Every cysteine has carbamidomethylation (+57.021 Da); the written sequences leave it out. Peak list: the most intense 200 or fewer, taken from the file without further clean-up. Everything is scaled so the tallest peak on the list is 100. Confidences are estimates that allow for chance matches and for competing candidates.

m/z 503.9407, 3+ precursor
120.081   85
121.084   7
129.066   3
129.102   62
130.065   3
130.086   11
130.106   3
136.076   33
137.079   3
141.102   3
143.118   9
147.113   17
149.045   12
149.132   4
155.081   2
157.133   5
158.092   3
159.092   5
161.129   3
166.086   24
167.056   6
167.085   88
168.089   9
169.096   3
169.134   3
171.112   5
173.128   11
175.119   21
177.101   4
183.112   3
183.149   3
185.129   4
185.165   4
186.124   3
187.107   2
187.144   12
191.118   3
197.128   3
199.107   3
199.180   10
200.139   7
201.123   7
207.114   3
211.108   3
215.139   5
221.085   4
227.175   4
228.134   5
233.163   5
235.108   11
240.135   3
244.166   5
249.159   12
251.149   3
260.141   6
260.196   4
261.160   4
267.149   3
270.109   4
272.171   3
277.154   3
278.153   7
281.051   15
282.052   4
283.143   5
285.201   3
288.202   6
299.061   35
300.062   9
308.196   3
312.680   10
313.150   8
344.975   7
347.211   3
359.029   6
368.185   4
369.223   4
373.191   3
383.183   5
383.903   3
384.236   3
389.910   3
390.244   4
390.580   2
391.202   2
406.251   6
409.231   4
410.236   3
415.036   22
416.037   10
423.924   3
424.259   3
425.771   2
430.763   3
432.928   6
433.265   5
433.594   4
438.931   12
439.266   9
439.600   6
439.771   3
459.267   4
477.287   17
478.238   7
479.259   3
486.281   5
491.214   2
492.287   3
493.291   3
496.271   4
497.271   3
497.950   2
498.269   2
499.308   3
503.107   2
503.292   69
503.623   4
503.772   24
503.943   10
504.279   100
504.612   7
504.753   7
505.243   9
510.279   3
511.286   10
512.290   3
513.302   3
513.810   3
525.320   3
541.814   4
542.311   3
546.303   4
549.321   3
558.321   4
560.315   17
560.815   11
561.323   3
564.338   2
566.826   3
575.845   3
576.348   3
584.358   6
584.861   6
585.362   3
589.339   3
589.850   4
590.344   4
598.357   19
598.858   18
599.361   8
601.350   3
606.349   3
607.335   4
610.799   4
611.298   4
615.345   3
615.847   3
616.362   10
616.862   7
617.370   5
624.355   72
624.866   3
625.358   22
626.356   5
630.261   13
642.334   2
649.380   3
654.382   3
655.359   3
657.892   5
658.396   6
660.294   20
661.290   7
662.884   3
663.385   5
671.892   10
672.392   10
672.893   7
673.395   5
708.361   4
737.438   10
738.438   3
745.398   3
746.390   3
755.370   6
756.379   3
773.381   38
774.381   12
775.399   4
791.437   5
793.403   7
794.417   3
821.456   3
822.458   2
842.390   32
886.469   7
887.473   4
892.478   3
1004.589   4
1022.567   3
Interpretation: DFKPGDLIFAKMK
Confidence: high
Modified residues: none
Molecular formula: C71H112N16O18S
Error: -3.9 ppm
Matched intensity: 30%
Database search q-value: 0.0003
Observed mass: 1508.800 Da
Fragment annotation:
imm F: 120.081
imm F isotope: 121.084
y1-H2O+: 129.102
y1-NH3+: 130.086
y1-H2O+ isotope: 130.106
y1+: 147.113
a2+: 235.108
y2-H2O+: 260.141
internal PGD: 270.109
y2+: 278.153
y5++: 312.680
internal FAK: 347.211
y6++: 369.223
b3-H2O+: 373.191
b3+: 391.202
y3+: 406.251
y4+: 477.287
parent-NH3+++: 498.269
parent+++: 503.943
y10++: 560.315
y10++ isotope: 560.815
y5-NH3+: 607.335
y11-NH3++: 615.847
y5+: 624.355
y5+ isotope: 625.358
y5+ 2nd isotope: 626.356
b6+: 660.294
y6+: 737.438
y6+ isotope: 738.438
b7-H2O+: 755.370
b7-H2O+ isotope: 756.379
b7+: 773.381
b7+ isotope: 774.381
b8+: 886.469
b8+ isotope: 887.473
y9+: 1022.567

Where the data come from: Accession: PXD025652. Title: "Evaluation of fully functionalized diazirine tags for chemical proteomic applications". Taxonomy: Homo sapiens. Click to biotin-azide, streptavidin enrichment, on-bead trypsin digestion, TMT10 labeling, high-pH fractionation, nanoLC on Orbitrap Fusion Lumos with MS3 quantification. Protease used: trypsin. Spectra were recorded on Orbitrap Fusion Lumos using HCD fragmentation.